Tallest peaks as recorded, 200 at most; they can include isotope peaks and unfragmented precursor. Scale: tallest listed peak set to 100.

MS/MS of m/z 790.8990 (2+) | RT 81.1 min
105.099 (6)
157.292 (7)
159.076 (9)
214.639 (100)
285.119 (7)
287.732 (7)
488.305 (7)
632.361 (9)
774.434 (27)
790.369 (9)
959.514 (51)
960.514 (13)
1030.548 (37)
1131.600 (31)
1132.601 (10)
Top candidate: SASGFTAGQAAVSVEAK [high, 90%]
Share of listed intensity explained: 58%
Backbone bonds with an ion: 6 of 16
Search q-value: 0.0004
Order not fixed by the main ion series: S1-A2, S3-F5, G8-Q9, V12-K17
Interpreted peaks:
- y10, 959.514
- y11, 1030.548
- y12, 1131.600
- y8, 774.434
- y10 13C, 960.514
- y12 13C, 1132.601
- y6, 632.361
- b2, 159.076
- b4-H2O, 285.119

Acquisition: Sample conditions: organism: microbial mat metagenome (Epsilon- and Gammaproteobacteria); material: filamentous microbial biofilm; setting: shallow-water marine gas vent, about 3 m depth; extract: total protein, Laemmli buffer and urea, in-gel trypsin digest; method: label-free nanoLC-MS/MS, C18, Q Exactive HF, data-dependent acquisition. Protease used: trypsin.